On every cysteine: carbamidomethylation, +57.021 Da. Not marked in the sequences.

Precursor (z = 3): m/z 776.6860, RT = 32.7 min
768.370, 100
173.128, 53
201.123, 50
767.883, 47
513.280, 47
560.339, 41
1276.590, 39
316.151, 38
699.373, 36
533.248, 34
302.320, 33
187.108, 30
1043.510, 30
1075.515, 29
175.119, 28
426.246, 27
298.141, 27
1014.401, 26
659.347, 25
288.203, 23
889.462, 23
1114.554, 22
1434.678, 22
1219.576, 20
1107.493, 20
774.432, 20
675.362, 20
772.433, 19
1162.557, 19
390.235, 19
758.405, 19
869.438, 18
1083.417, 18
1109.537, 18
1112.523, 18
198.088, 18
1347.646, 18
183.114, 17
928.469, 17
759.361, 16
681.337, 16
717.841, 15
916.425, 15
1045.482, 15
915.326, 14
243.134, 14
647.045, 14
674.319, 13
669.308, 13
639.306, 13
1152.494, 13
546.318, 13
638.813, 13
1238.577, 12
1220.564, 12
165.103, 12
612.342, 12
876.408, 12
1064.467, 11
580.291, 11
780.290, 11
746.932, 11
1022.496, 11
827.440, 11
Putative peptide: GHDGSGADSMVSLADTQSVSPGPR
Match confidence: confident, 99%
Modifications: none
Elemental formula: C93H150N30O38S
Calculated mass: 2327.0448 Da
Precursor mass error: -3.7 ppm
Bonds covered: 12 of 23
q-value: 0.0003
Stretches of unproven order: G1-M10, S12-L13, G22-P23
Matched peaks:
175.119  y1 +R
165.103  y3²⁺ +GP
426.246  y4 +P
513.280  y5 +S
612.342  y6 +V
699.373  y7 +S
827.440  y8 +Q
928.469  y9 +T
1043.510  y10 +D
1114.554  y11 +A
915.326  b10
1014.401  b11 +V
1083.417  b12-H2O
Likely co-fragmented peptide: LSDMEGM[+15.9949]LSAGGSGEDVDGLKDK (3+), giving b2 201.123, b3 316.151, y3 390.235, y5 560.339, y7 774.432, b7 780.290, y8 889.462, y11 1162.557, y12 1219.576, y14 1347.646, y15 1434.678

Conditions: The analysed material came from Giardia duodenalis assemblage B. Trophozoite pellets lysed in 8 M urea, reduced, alkylated, acetone precipitated, trypsin digested; 500 ng injected in triplicate on EASY-nLC 1000 C18 60 min gradient, Q Exactive HF, top-15 data-dependent acquisition. Sample conditions: strain: WBC6; material: trophozoites; genotype: wild type (untransfected); medium: modified TYI-S-33. The peptides come from proteins digested with trypsin. Data were collected with HCD fragmentation on Q Exactive HF.